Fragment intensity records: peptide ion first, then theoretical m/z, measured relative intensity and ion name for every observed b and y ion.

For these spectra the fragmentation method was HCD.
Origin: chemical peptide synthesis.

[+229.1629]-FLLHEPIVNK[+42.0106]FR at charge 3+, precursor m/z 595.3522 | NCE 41
	175.119,0.12 y(1)
	370.736,0.13 b(4)++
	377.239,0.25 b(1)
	435.258,0.07 b(5)++
	483.784,0.10 b(6)++
	490.323,0.74 b(2)
	492.293,0.06 y(3)
	603.407,1.00 b(3)
	606.336,0.16 y(4)
	705.404,0.34 y(5)
	740.466,0.09 b(4)
	818.488,0.11 y(6)
	869.508,0.04 b(5)
	915.541,0.50 y(7)
	1044.584,0.03 y(8)

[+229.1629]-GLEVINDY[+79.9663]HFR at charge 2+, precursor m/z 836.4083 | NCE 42
	175.119,0.73 y(1)
	287.192,0.49 b(1)
	322.187,0.21 y(2)
	400.276,0.27 b(2)
	459.246,0.15 y(3)
	529.318,1.00 b(3)
	628.387,0.52 b(4)
	702.276,0.58 y(4)
	741.471,0.23 b(5)
	817.303,0.05 y(5)
	855.514,0.09 b(6)
	931.346,0.09 y(6)
	970.541,0.43 b(7)
	1044.430,0.08 y(7)
	1143.498,0.04 y(8)
	1213.570,0.08 b(8)
	1497.698,0.05 b(10)

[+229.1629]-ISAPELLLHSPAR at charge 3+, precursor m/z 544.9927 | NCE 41
	175.119,0.21 y(1)
	246.156,0.02 y(2)
	284.154,0.17 y(5)++
	340.696,0.02 y(6)++
	343.209,0.23 y(3)
	343.254,0.16 b(1)
	430.241,0.43 y(4)
	430.286,0.13 b(2)
	501.323,0.77 b(3)
	567.300,0.58 y(5)
	598.376,0.04 b(4)
	680.384,0.35 y(6)
	727.419,1.00 b(5)
	793.468,0.15 y(7)
	840.503,0.44 b(6)
	906.552,0.05 y(8)
	953.587,0.14 b(7)
	1035.595,0.02 y(9)
	1066.671,0.03 b(8)
	1132.647,0.02 y(10)

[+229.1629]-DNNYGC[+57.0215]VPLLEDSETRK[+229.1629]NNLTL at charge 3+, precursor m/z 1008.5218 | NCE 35
	233.150,0.05 y(2)
	345.197,0.58 b(1)
	459.240,0.17 b(2)
	573.283,0.43 b(3)
	594.867,0.31 y(8)++
	702.904,1.00 y(10)++
	736.346,0.28 b(4)
	760.418,0.25 y(11)++
	793.368,0.28 b(5)
	824.939,0.05 y(12)++
	881.481,0.06 y(13)++
	938.023,0.04 y(14)++
	953.398,0.75 b(6)
	986.549,0.45 y(15)++
	1036.083,0.06 y(16)++
	1046.994,0.05 b(16)++
	1052.467,0.62 b(7)
	1144.609,0.14 y(18)++
	1188.726,0.04 y(8)
	1226.141,0.07 y(19)++
	1262.604,0.11 b(9)
	1283.163,0.04 y(20)++
	1340.184,0.09 y(21)++
	1404.801,0.13 y(10)
	1519.828,0.05 y(11)
	1619.757,0.09 b(12)
	1648.870,0.04 y(12)
	1972.091,0.09 y(15)

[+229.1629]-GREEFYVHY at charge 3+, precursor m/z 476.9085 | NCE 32
	182.081,0.06 y(1)
	222.150,0.01 b(2)++
	286.671,0.01 b(3)++
	319.140,0.12 y(2)
	351.193,0.10 b(4)++
	418.208,0.01 y(3)
	424.727,0.19 b(5)++
	506.258,1.00 b(6)++
	555.793,0.68 b(7)++
	581.272,0.01 y(4)
	624.322,0.05 b(8)++
	701.378,0.02 b(4)
	848.446,0.06 b(5)
	1011.510,0.18 b(6)
	1110.578,0.05 b(7)

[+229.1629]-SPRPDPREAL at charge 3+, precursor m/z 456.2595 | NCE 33
	132.102,0.02 y(1)
	285.682,0.07 b(3)++
	317.202,0.04 b(1)
	391.722,1.00 b(5)++
	399.211,0.01 y(7)++
	585.336,0.47 y(5)
	797.415,0.01 y(7)

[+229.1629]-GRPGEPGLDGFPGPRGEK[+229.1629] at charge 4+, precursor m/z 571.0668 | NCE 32
	222.150,0.07 b(2)++
	299.187,0.05 b(4)++
	363.708,0.72 b(5)++
	376.276,0.12 y(1)
	408.250,0.04 y(5)++
	412.235,0.02 b(6)++
	440.746,0.05 b(7)++
	443.293,0.02 b(2)
	485.288,0.10 y(7)++
	497.288,0.05 b(8)++
	505.318,0.01 y(2)
	519.286,0.30 y(13)+++
	554.801,0.90 b(9)++
	558.822,0.02 y(8)++
	562.340,0.15 y(3)
	573.976,0.10 b(15)+++
	583.312,0.28 b(10)++
	587.333,1.00 y(9)++
	592.983,0.01 b(16)+++
	635.997,0.04 b(17)+++
	644.846,0.24 y(10)++
	656.846,0.52 b(11)++
	665.692,0.01 y(17)+++
	701.388,0.11 y(11)++
	705.372,0.01 b(12)++
	726.410,0.02 b(5)
	729.899,0.23 y(12)++
	733.883,0.15 b(13)++
	778.425,0.91 y(13)++
	842.946,0.01 y(14)++
	919.984,0.07 y(16)++
	969.568,0.02 y(7)
	1165.616,0.02 b(10)

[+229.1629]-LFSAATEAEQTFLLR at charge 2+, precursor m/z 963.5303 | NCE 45
	175.119,0.88 y(1)
	288.203,0.14 y(2)
	343.254,1.00 b(1)
	401.287,0.12 y(3)
	490.323,0.45 b(2)
	548.355,0.13 y(4)
	577.355,0.49 b(3)
	648.392,0.46 b(4)
	649.403,0.14 y(5)
	719.429,0.41 b(5)
	777.462,0.14 y(6)
	820.477,0.20 b(6)
	906.504,0.03 y(7)
	949.519,0.22 b(7)
	977.541,0.11 y(8)
	1020.556,0.11 b(8)
	1106.584,0.03 y(9)
	1149.599,0.08 b(9)
	1207.632,0.03 y(10)
	1278.669,0.02 y(11)
	1349.706,0.02 y(12)
	1436.738,0.03 y(13)

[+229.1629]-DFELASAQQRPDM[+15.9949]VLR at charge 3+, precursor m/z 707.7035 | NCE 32
	175.119,0.86 y(1)
	345.197,0.29 b(1)
	534.307,0.29 y(4)
	621.308,0.29 b(3)
	688.362,0.29 b(10)++
	734.392,0.29 b(4)
	746.387,0.14 y(6)
	794.402,1.00 b(12)++
	805.429,0.14 b(5)
	973.996,0.14 b(15)++

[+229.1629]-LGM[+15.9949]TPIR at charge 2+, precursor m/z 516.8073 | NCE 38
	175.119,1.00 y(1)
	288.203,0.01 y(2)
	343.254,0.19 b(1)
	385.256,0.50 y(3)
	400.276,0.08 b(2)
	486.303,0.09 y(4)
	547.311,0.05 b(3)
	648.359,0.11 b(4)
	690.360,0.02 y(6)
	858.496,0.02 b(6)

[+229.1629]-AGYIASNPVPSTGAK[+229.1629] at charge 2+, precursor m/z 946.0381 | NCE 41
	301.207,0.21 b(1)
	358.229,0.35 b(2)
	376.276,0.35 y(1)
	447.313,0.11 y(2)
	493.298,0.46 y(8)++
	504.334,0.19 y(3)
	521.292,0.80 b(3)
	605.382,0.14 y(4)
	634.376,0.51 b(4)
	692.414,0.09 y(5)
	705.413,0.35 b(5)
	789.467,1.00 y(6)
	792.445,0.21 b(6)
	906.488,0.38 b(7)
	985.588,0.09 y(8)
	1003.541,0.08 b(8)
	1102.609,0.05 b(9)

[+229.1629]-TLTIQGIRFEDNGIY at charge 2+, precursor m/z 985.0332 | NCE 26
	182.081,0.02 y(1)
	295.165,0.02 y(2)
	331.218,0.16 b(1)
	444.302,0.17 b(2)
	466.230,0.01 y(4)
	545.350,0.15 b(3)
	556.853,0.07 b(8)++
	630.387,0.01 b(9)++
	658.434,0.11 b(4)
	694.909,0.15 b(10)++
	752.422,1.00 b(11)++
	786.492,0.11 b(5)
	809.444,0.09 b(12)++
	837.954,0.18 b(13)++
	843.514,0.04 b(6)
	857.368,0.02 y(7)
	894.496,0.67 b(14)++
	956.598,0.07 b(7)
	1013.469,0.04 y(8)
	1112.699,0.02 b(8)
	1183.574,0.04 y(10)
	1311.633,0.04 y(11)
	1424.717,0.02 y(12)
	1525.765,0.02 y(13)

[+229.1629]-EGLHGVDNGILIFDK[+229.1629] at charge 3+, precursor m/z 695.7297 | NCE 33
	319.689,0.02 y(3)++
	333.692,0.06 b(4)++
	362.203,0.19 b(5)++
	376.276,0.21 y(1)
	411.737,0.08 b(6)++
	469.251,0.17 b(7)++
	491.303,0.16 y(2)
	526.272,0.13 b(8)++
	529.318,0.07 b(3)
	554.783,1.00 b(9)++
	611.325,0.41 b(10)++
	638.371,0.46 y(3)
	666.377,0.07 b(4)
	667.867,0.23 b(11)++
	723.399,0.02 b(5)
	724.409,0.02 b(12)++
	751.455,0.24 y(4)
	822.467,0.03 b(6)
	864.539,0.22 y(5)
	937.494,0.01 b(7)
	977.623,0.01 y(6)
	1034.645,0.02 y(7)
	1108.558,0.02 b(9)
	1221.642,0.01 b(10)
	1263.715,0.01 y(9)